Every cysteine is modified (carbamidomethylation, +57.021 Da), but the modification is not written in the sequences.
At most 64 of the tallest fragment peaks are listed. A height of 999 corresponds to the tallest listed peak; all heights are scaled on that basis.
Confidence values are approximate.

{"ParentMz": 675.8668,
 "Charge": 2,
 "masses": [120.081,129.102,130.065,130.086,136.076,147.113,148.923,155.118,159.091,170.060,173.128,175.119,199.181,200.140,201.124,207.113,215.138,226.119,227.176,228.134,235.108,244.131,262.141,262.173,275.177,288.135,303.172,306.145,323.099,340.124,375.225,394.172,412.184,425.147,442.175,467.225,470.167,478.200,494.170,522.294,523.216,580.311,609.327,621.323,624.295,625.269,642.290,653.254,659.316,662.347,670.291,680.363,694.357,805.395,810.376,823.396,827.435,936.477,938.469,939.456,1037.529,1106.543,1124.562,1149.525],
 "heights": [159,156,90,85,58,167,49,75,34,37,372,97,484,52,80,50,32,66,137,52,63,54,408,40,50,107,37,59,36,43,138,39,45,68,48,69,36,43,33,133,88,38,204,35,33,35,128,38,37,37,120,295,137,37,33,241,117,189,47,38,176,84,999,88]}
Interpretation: LISTLENLYER, probability 0.99
Mods: none
Elemental formula: C60H99N15O20
Error: -0.0 ppm
Matched intensity: 38%
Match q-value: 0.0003
Source protein: RecQ-like DNA helicase BLM (BLM, P54132)
Taxon: Homo sapiens
Neutral mass: 1349.719 Da
Order taken from the database: Y9-E10
Assignments: [(136.076, "Imm-Y"), (175.119, "y1"), (199.181, "a2"), (227.176, "b2"), (467.225, "y3"), (580.311, "y4"), (694.357, "y5"), (805.395, "y6-H2O"), (823.396, "y6"), (936.477, "y7"), (1037.529, "y8"), (1106.543, "y9-H2O"), (1124.562, "y9")]

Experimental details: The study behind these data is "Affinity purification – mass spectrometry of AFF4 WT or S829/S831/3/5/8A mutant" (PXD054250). Sample organism: Homo sapiens. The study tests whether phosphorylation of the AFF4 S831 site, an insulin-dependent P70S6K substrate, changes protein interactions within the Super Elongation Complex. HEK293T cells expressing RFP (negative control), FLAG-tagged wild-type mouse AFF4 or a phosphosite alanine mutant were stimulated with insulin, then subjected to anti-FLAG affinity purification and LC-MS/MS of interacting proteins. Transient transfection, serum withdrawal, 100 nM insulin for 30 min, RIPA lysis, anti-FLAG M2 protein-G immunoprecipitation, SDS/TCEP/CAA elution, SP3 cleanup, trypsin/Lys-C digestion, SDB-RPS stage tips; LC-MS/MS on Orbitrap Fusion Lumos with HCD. Sample details: strain: HEK293T; material: cells; treatment: insulin; dose: 100 nM; time: 30 min; extract: anti-FLAG immunoprecipitation. The peptides come from proteins digested with trypsin. MS/MS acquired on Orbitrap Fusion Lumos. Note that fragments of known charge are reported as if singly charged.